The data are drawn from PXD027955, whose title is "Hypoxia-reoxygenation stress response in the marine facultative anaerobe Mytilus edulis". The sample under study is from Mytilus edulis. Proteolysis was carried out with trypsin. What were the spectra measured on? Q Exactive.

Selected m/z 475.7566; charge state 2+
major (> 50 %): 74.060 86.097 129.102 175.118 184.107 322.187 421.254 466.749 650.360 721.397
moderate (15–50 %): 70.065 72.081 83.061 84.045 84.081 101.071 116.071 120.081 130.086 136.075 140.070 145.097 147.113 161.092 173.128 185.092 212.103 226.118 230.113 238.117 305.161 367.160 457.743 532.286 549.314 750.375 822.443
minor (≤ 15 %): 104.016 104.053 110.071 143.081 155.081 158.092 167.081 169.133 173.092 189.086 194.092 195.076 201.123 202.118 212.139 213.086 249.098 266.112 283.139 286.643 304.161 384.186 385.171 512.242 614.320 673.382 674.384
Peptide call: QTATQVFR
Assignment confidence: 0.99
PTMs: none; Elemental formula: C41H67N13O13; Calculated mass: 949.4981 Da; Precursor mass error: +0.5 ppm; Intensity explained: 53%; Bond coverage: 7 of 7; Organism: Mytilus edulis
Matched peaks:
- 72.081: imm V
- 74.060: imm T
- 84.045: imm Q-NH3
- 101.071: a1+
- 120.081: imm F
- 145.097: TA-CO internal
- 155.081: TA-H2O internal
- 158.092: y1-NH3+
- 173.092: TA internal
- 175.118: y1+
- 202.118: a2+
- 212.103: b2-H2O+
- 213.086: b2-NH3+
- 230.113: b2+
- 283.139: b3-H2O+
- 305.161: y2-NH3+
- 322.187: y2+
- 384.186: b4-H2O+
- 385.171: b4-NH3+
- 421.254: y3+
- 466.749: precursor-H2O++
- 512.242: b5-H2O+
- 532.286: y4-NH3+
- 549.314: y4+
- 650.360: y5+
- 721.397: y6+
- 822.443: y7+